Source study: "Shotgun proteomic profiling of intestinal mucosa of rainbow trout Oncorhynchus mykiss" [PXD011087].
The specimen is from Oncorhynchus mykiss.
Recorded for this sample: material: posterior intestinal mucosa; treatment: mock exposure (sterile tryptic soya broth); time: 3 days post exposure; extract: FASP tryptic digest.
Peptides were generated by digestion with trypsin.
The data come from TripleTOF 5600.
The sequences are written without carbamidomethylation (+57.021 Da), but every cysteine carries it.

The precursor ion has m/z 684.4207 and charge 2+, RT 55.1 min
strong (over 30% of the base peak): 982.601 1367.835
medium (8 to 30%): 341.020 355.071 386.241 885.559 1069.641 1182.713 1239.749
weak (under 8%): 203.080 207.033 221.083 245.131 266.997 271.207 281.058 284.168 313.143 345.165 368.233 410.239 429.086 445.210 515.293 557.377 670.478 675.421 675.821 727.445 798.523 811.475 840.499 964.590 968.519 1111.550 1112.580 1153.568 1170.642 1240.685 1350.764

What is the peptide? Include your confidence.
KGLSPSQIGVILR
Assignment confidence: very strong
Other contenders: n/a

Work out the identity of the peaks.
m/z 368.233: b4-H2O
m/z 386.241: b4
m/z 557.377: y5
m/z 675.421: prec-H2O++
m/z 798.523: y7
m/z 811.475: b8
m/z 885.559: y8
m/z 964.590: y9-H2O
m/z 982.601: y9
m/z 1069.641: y10
m/z 1182.713: y11
m/z 1239.749: y12
m/z 1367.835: prec

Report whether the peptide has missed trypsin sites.
1 missed: after K1.

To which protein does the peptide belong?
Small ribosomal subunit protein uS15 (RPS13, A0A060XXG2), residues 43 to 55.